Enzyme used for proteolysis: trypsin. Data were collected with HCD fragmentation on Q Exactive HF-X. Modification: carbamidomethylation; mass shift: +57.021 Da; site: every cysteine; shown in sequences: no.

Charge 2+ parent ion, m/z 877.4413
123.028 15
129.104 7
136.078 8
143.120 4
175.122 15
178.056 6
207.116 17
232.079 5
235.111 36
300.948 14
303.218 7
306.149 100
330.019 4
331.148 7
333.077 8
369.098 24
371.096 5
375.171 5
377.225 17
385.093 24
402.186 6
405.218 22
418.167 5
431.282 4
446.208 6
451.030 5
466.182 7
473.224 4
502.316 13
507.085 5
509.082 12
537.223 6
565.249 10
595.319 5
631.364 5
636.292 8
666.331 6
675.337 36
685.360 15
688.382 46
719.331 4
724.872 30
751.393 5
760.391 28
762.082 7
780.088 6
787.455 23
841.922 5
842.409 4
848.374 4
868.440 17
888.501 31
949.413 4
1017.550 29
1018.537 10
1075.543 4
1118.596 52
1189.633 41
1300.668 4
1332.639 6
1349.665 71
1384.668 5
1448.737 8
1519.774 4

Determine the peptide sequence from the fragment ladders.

The precursor has m/z 877.4413 and charge 2+, which gives a neutral mass of 1752.868 Da.

y ladder, read from the C-terminal end, beginning with water plus a proton (19.018):
y1 175.122: +156.104 = R
y2 303.218: +128.096 = K
y3 431.282: +128.064 = Q
y4 502.316: +71.034 = A
y5 631.364: +129.048 = E
y6 688.382: +57.018 = G
y7 787.455: +99.073 = V
y8 888.501: +101.046 = T
y9 1017.550: +129.049 = E
y10 1118.596: +101.046 = T
y11 1189.633: +71.037 = A
y12 1349.665: +160.032 = C(+57.02)
y13 1448.737: +99.072 = V
y14 1519.774: +71.037 = A
Spacing between the final y ion and MH+: 234.10 = perhaps A + Y, or F + S, or H + P (order unknown)

In the b series, reading runs from the N-terminus and begins at a proton (1.007):
b2 235.111: +234.104 = perhaps A + Y, or F + S, or H + P (order unknown)
b3 306.149: +71.038 = A
b4 405.218: +99.069 = V
b5 565.249: +160.031 = C(+57.02)
b6 636.292: +71.043 = A

What the steps support is {234.104}AVCATETVGEAQKR; they leave the rest open.

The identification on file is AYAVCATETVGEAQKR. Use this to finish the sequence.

234.104 = AY (calculated 234.100)
Whole peptide: calculated 1752.846 Da, measured 1752.868.

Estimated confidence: confident
Ion assignments:
Y immonium	136.078
y1	175.122
a2	207.116
internal CA	232.079
b2	235.111
y2	303.218
b3	306.149
internal AVC	331.148
a4	377.225
internal AVCA	402.186
b4	405.218
y3	431.282
y4	502.316
b5	565.249
y11^2	595.319
y5	631.364
b6	636.292
y12-H2O^2	666.331
y12^2	675.337
y6	688.382
b7-H2O	719.331
y13^2	724.872
y14^2	760.391
y7	787.455
y15^2	841.922
b8-H2O	848.374
precursor-H2O^2	868.440
y8	888.501
b9-H2O	949.413
y9	1017.550
y10	1118.596
y11	1189.633
y12-NH3	1332.639
y12	1349.665
y13	1448.737
y14	1519.774